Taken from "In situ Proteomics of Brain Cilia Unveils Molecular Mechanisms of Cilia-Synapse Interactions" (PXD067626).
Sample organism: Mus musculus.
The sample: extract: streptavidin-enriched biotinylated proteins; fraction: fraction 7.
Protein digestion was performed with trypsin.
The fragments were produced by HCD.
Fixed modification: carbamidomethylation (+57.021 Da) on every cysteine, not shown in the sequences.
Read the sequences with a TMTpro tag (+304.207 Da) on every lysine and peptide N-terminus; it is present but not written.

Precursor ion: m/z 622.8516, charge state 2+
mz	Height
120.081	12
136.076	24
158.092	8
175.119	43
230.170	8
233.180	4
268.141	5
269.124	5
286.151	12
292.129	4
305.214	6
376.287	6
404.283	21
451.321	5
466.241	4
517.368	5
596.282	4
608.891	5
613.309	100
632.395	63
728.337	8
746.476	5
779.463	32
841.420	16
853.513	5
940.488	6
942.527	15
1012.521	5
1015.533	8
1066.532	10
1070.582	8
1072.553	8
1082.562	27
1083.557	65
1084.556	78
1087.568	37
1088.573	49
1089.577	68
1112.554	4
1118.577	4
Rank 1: VLDFYQR
Estimated probability: 99%
Runners-up: none
PTMs: only the fixed ones; Elemental formula: C52[13C]7H90N12[15N]2O15; Precursor error: +0.1 ppm; Intensity explained: 49%; Backbone bonds with an ion: 6 of 6; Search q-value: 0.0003; Precursor neutral mass: 1243.689 Da; Order taken from the database: none
Explained peaks:
120.081 → immonium F
136.076 → immonium Y
158.092 → y1-NH3
175.119 → y1
286.151 → y2-NH3
292.129 → internal-YQ
305.214 → whole tag
376.287 → a1
404.283 → b1
466.241 → y3
517.368 → b2
596.282 → y4-NH3
613.309 → y4
632.395 → b3
728.337 → y5
779.463 → b4
841.420 → y6
942.527 → b5
1070.582 → b6